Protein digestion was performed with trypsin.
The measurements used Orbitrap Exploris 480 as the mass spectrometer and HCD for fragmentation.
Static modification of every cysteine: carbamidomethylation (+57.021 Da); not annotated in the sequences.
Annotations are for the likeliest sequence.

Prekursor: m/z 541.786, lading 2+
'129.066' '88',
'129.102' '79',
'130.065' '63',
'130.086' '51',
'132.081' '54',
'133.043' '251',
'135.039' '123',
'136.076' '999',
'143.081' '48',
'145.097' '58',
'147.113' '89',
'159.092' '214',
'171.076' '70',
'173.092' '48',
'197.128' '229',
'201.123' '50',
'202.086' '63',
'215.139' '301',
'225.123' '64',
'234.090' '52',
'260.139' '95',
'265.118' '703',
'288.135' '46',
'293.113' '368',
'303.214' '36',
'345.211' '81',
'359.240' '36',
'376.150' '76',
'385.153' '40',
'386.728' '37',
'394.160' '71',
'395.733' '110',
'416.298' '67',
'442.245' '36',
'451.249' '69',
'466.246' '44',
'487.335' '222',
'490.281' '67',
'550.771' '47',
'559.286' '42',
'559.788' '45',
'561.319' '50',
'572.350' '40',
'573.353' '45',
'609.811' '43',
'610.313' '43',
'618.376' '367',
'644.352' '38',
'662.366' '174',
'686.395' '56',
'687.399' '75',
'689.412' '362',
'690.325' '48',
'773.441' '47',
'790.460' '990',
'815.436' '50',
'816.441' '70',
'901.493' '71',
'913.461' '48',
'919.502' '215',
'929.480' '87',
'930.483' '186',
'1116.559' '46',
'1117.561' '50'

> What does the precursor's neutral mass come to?
Applying (m/z − 1.00728) × 2 yields 1081.557 Da.

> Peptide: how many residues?
9 residues.

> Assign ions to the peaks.
147.113  y1
303.214  y2
416.298  y3
487.335  y4
618.376  y5
689.412  y6
345.211  y6++
790.460  y7
395.733  y7++
919.502  y8
293.113  b2
394.160  b3
129.102  y1-H2O
130.086  y1-NH3
386.728  y7-H2O++
901.493  y8-H2O
451.249  y8-H2O++
376.150  b3-H2O
265.118  a2
145.097  int TA-CO
173.092  int TA
136.076  imm. Y

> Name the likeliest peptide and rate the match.
- YETAMAIRK, probability 99%

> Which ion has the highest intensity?
The ion imm. Y gives the peak at m/z 136.076; it corresponds to the immonium ion of tyrosine.

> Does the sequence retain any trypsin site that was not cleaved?
Missed cleavages: 1; C-terminal to R8.

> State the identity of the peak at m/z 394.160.
Peak at m/z 394.160, assigned b3: the first 3 residues (YET), charge 1+.